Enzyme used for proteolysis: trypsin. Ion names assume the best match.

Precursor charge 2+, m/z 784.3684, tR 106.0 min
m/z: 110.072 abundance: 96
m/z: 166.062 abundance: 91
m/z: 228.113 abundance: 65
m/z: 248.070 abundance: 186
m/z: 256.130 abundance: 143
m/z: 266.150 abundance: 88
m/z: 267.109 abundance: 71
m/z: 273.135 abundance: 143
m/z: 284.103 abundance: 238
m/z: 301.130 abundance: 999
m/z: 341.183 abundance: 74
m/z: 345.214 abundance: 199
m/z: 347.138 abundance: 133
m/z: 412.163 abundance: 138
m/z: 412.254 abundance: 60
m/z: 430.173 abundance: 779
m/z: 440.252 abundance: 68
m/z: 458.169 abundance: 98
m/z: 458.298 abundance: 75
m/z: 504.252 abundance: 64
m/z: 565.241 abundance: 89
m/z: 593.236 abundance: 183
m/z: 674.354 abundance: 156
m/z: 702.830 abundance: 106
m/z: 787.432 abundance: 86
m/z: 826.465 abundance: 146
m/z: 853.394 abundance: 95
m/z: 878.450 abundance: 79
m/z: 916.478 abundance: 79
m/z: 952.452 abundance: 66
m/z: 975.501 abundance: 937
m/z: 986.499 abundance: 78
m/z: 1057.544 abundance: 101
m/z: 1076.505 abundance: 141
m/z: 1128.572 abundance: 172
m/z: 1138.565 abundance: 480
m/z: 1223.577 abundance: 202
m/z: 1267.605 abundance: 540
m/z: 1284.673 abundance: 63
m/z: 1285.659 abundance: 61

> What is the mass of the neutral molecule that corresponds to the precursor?
First m/z − 1.00728, then × 2: 1566.722 Da.

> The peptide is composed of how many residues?
A total of 13 residues.

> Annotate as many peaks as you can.
- 504.252: y5+
- 878.450: y8+
- 975.501: y9+
- 1138.565: y10+
- 1267.605: y11+
- 702.830: y12++
- 301.130: b2+
- 430.173: b3+
- 593.236: b4+
- 412.163: b3-H2O+
- 273.135: a2+
- 565.241: a4+
- 267.109: int. HE
- 110.072: imm(H)

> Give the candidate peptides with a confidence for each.
YHEYPFNLSGGQR - secure, 99%

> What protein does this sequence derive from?
Peptide ABC transporter ATP-binding protein (BIZ48_00915, A0A1Q9JBD3, Helicobacter pylori), residues 148 to 160 (not unique: other genes encoding it, 20).

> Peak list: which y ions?
y5, y8, y9, y10, y11 and y12.